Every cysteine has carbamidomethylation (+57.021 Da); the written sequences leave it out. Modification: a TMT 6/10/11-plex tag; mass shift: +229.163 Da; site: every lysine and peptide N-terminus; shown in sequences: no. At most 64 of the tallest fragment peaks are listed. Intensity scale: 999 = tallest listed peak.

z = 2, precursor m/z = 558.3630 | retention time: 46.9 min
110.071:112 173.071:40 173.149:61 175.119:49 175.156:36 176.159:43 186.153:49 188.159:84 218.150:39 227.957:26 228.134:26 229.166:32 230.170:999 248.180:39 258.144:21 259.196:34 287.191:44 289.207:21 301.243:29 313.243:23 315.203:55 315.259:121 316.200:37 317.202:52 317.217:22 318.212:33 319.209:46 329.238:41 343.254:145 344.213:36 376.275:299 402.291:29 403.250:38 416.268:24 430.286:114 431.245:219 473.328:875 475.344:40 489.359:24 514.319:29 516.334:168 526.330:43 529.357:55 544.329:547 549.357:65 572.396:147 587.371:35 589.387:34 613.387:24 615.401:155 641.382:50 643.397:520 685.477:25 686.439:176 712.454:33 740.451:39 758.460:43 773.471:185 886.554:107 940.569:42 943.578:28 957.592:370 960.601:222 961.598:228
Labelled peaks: 230.170 intact tag, 258.144 GSI internal, 259.196 a1, 287.191 b1, 344.213 b2, 376.275 y1, 403.250 a3, 431.245 b3, 473.328 y2, 516.334 a4, 544.329 b4, 549.357 precursor-H2O²⁺, 572.396 y3, 615.401 a5, 643.397 b5, 685.477 y4, 712.454 a6, 740.451 b6
Peptide: GGSIVPK
How sure: near certain, 99%
Lower-ranked matches: none in contention
PTMs: only the fixed ones
Chemical formula: C45[13C]8H92N10[15N]2O13
Precursor error: -0.1 ppm
Matched intensity: 57%
Bonds covered: 6 of 6
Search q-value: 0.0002
Protein's organism: Drosophila melanogaster
Observed mass: 1114.711 Da

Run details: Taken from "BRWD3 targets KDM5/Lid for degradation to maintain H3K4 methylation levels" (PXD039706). The material is from Drosophila melanogaster. Conditions of this sample: material: embryos; time: 18-24 h after egg laying; extract: anti-HA immunoprecipitation; mixed conditions: BRWD3-HA IP and Oregon-R control IP, 3 replicates each. The protease used was trypsin. Mass spectrometer: Orbitrap Fusion. Fragmentation method: HCD.